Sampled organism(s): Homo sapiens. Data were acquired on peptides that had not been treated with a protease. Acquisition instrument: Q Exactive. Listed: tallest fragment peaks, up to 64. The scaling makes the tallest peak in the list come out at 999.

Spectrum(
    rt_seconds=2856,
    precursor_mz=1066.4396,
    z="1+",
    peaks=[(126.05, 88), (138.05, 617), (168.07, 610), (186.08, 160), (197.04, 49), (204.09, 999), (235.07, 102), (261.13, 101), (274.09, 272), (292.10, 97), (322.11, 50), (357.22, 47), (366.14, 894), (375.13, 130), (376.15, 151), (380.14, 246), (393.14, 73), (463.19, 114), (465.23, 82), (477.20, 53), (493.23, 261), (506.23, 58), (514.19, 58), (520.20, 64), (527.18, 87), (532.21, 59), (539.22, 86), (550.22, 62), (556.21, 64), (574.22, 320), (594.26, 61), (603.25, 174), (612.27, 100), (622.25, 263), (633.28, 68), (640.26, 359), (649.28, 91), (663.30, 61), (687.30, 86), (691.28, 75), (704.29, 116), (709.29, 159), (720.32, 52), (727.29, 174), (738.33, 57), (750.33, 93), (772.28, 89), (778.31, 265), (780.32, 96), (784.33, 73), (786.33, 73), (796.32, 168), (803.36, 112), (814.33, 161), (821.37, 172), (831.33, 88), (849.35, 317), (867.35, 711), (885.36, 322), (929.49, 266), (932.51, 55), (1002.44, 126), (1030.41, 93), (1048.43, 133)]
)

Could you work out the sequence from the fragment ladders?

The precursor at m/z 1066.4396 with charge 1+ has a neutral mass of 1065.432 Da.

Here is the b series, read from the N-terminus and starting from a proton (1.007):
b? 380.14: +379.13 = a gap, not read here
b? 493.23: +113.09 = L/I
b? 640.26: +147.03 = M(+15.99)
b? 727.29: +87.03 = S
b? 814.33: +87.04 = S
b? 885.36: +71.03 = A
End of the b ladder to MH+ - H2O: 163.07 = Y

These steps get as far as <379.13>LM[+15.9949]SSAY, leaving the gaps open. Any L could be I.

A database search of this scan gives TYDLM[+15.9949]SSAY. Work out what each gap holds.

TYD accounts for the 379.13 gap (calc. 379.138).
Its calculated mass is 1065.432 Da, and the precursor gives 1065.432.

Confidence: high
Labelled peaks:
867.35	b8-H2O
640.26	b5
885.36	b8
574.22	y5
622.25	b5-H2O
493.23	b4
380.14	b3
727.29	b6
821.37	b8-CH4SO
796.32	b7-H2O
814.33	b7
709.29	b6-H2O
376.15	internal-DLM[+15.9949]
1048.43	precursor-H2O
1002.44	precursor-CH4SO
463.19	internal-DLM[+15.9949]S
612.27	a5
750.33	b7-CH4SO
687.30	y6
539.22	internal-YDLM[+15.9949]
465.23	a4
393.14	internal-M[+15.9949]SSA
556.21	y5-H2O
663.30	b6-CH4SO
738.33	y7-CH4SO
322.11	internal-M[+15.9949]SS